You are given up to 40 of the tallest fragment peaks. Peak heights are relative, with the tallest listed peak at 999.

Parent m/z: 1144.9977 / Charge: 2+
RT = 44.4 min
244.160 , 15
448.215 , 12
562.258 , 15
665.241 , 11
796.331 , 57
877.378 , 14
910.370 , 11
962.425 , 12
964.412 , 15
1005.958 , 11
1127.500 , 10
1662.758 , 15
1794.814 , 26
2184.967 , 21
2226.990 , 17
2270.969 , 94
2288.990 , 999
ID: MFSEMGLNSTGGLSNNSNGM(ox)PK
Estimated confidence: very likely
Also possible: none
Modified residues: oxidation on M20 | Chemical formula: C92H149N27O35S3 | Backbone bonds with an ion: 10 of 21 | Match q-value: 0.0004 | Observed mass: 2287.981 Da | Order not fixed by the main ion series: M1-F2, M5-L7, S9-L13, N15-S17, G19-M20, P21-K22
Identified fragments: y2 +PK 244.160; y4 +GM(ox) 448.215; y5 +N 562.258; y8 +NNS 877.378; y9 +S 964.412; y18 1794.814; y19++ +E 962.425; y20++ +S 1005.958; b7 796.331; b8 +N 910.370; b6-H2O 665.241; precursor 2288.990

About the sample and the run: The enzyme used for digestion was trypsin.